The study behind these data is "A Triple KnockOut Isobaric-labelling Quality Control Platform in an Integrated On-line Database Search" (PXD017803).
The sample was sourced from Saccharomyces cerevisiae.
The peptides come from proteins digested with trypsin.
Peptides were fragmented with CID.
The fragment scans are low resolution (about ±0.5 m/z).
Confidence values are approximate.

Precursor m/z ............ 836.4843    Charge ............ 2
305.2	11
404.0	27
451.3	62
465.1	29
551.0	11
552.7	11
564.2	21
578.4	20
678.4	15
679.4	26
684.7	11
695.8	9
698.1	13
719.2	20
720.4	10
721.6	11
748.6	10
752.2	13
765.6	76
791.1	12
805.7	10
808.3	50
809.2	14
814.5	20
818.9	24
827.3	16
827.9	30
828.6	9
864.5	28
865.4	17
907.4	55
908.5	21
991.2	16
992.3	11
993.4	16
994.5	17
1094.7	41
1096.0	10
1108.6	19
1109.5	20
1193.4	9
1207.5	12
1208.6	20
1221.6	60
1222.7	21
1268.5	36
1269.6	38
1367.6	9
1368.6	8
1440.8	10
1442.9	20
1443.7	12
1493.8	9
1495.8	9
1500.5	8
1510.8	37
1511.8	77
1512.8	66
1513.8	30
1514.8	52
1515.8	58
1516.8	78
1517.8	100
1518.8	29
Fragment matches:
451.3 y1+
465.1 b1+
564.2 y2+
578.4 b2+
678.4 y3+
679.4 b3+
765.6 y4+
808.3 b4+
809.2 b4+ iso1
864.5 y5+
865.4 y5+ iso1
907.4 b5+
908.5 b5+ iso1
993.4 y6+
994.5 b6+
1094.7 y7+
1108.6 b7+
1207.5 y8+
1221.6 b8+
1222.7 b8+ iso1
Proposed sequence: [iTRAQ8plex]-C[Carbamidomethyl]LTEVSNLK[iTRAQ8plex]
Estimated confidence: 99%
Modified residues: an iTRAQ 8-plex tag on the N-terminus, carbamidomethylation on C1 and an iTRAQ 8-plex tag on K9 | Formula: C58[13C]14H126N18[15N]2O22S | Calculated mass: 1670.9487 Da | Error: +3.2 ppm | Bond coverage: 8 of 8 | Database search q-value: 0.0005 | Taxon: Saccharomyces cerevisiae | Observed mass: 1670.954 Da